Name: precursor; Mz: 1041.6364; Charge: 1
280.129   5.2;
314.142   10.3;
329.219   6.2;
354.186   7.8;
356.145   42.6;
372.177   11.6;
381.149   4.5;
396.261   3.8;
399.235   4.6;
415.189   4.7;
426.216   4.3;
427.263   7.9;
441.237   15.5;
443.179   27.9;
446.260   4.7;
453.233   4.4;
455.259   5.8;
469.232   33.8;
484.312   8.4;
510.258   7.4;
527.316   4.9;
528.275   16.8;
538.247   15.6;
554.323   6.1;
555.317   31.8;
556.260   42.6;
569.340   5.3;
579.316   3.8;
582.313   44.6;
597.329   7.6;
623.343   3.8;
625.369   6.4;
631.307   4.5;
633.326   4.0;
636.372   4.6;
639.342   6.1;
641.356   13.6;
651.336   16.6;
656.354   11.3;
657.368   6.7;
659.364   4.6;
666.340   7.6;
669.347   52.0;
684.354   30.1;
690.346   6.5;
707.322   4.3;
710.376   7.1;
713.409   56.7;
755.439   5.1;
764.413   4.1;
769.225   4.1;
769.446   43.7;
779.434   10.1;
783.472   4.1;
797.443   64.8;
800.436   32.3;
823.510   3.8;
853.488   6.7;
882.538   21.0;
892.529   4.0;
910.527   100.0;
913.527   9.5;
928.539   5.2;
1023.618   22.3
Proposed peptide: KLSPEELLL - confident
Mods: none | Share of listed intensity explained: 62% | Backbone bonds with an ion: 7 of 8 | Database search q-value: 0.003 | Observed mass: 1040.629 Da | Stretches of unproven order: P4-E5
Peak labels:
713.409 y6
800.436 y7
913.527 y8
329.219 b3
555.317 b5
684.354 b6
797.443 b7
910.527 b8
779.434 b7-H2O
527.316 a5
656.354 a6
769.446 a7
882.538 a8
1023.618 p-H2O
356.145 int(PEE)
372.177 int(EEL)
443.179 int(SPEE)
469.232 int(PEEL)
582.313 int(PEELL)
657.368 a6 isotope

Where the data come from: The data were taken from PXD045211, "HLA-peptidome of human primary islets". The sample was obtained from Homo sapiens. These are peptides measured without any protease digest. MS instrument: timsTOF SCP.